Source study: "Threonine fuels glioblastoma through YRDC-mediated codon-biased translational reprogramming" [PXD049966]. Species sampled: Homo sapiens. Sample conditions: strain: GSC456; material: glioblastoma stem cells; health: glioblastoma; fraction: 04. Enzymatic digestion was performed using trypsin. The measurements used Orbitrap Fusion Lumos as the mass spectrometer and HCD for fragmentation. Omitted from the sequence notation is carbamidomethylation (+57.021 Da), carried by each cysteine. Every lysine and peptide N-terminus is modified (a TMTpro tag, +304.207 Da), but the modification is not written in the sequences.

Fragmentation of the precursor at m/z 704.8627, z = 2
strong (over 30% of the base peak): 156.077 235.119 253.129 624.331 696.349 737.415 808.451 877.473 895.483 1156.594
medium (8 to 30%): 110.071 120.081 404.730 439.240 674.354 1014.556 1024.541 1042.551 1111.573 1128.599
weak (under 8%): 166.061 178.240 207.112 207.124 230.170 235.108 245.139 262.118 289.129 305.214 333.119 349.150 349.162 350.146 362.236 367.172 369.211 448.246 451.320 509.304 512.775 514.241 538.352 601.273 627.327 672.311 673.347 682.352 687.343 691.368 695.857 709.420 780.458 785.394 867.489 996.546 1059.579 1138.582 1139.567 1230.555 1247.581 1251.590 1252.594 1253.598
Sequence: GFDLASFNPH, probability 0.99
Chemical formula: C59[13C]7H94N14[15N]2O18
Theoretical neutral mass: 1407.7108 Da
Explained intensity: 83%
Backbone bonds with an ion: 9 of 9
Protein: Serum paraoxonase/arylesterase 2 (PON2, Q15165)
Residues: 105-114
Protein's organism: Homo sapiens
Specificity: one end was not made by the enzyme
Stretches of unproven order: none
Annotation: immonium H 110.071; immonium F 120.081; y1 156.077; int. SF-CO 207.112; int. SF 235.108; y2-H2O 235.119; y2 253.129; int. FN 262.118; intact tag 305.214; int. SFN 349.150; y3-H2O 349.162; y3-NH3 350.146; b1 362.236; y3 367.172; b2 509.304; y4 514.241; y5 601.273; b3 624.331; y6 672.311; precursor-H2O++ 695.857; precursor-NH3++ 696.349; a4 709.420; b4 737.415; a5 780.458; y7 785.394; b5 808.451; a6 867.489; b6-H2O 877.473; b6 895.483; a7 1014.556; b7-H2O 1024.541; b7 1042.551; a8 1128.599; b8-H2O 1138.582; b8-NH3 1139.567; b8 1156.594